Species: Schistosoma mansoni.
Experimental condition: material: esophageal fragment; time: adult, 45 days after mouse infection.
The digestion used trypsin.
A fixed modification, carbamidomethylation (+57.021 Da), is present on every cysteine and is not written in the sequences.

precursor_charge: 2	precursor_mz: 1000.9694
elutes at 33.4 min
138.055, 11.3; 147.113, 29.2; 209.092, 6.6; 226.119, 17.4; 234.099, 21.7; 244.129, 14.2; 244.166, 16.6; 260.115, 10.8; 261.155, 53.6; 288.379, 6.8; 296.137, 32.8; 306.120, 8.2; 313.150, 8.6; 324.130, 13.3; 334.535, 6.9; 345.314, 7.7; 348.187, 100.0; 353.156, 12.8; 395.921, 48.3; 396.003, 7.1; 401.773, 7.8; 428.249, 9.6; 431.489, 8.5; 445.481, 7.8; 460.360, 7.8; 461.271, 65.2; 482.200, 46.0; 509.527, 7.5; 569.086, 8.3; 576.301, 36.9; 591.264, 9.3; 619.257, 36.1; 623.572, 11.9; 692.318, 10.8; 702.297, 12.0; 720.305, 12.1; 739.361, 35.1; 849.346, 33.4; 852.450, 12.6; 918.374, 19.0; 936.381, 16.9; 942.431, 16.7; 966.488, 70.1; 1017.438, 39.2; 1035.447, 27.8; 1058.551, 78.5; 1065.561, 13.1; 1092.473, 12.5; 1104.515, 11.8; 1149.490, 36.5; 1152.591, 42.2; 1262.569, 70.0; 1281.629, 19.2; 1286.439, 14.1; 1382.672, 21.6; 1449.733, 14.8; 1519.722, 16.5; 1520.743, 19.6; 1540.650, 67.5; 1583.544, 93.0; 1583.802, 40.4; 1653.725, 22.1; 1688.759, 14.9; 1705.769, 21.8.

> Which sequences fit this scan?
GTHGEHTESVGGIYDLSNK [99%]

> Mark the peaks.
348.187 = y3, 966.488 = y9, 1262.569 = b13, 1540.650 = b15, 461.271 = y4, 261.155 = y2, 482.200 = b5, 1152.591 = y11, 1017.438 = b10-H2O, 576.301 = y5, 1149.490 = b12, 619.257 = b6, 739.361 = y6, 849.346 = b8, 296.137 = b3, 147.113 = y1, 1035.447 = b10, 1653.725 = b16, 1382.672 = y13, 1281.629 = y12, 918.374 = b9-H2O, 936.381 = b9, 1519.722 = y14, 1688.759 = y16-NH3, 244.129 = y2-NH3, 324.130 = internal HGE, 1065.561 = y10, 353.156 = b4, 852.450 = y7, 1092.473 = b11, 720.305 = b7, 702.297 = b7-H2O, 591.264 = a6, 306.120 = internal HGE-H2O

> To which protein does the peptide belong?
Taurocyamine kinase (Smp_194770, P16641), residues 336 to 354 (not unique: other genes encoding it, 1).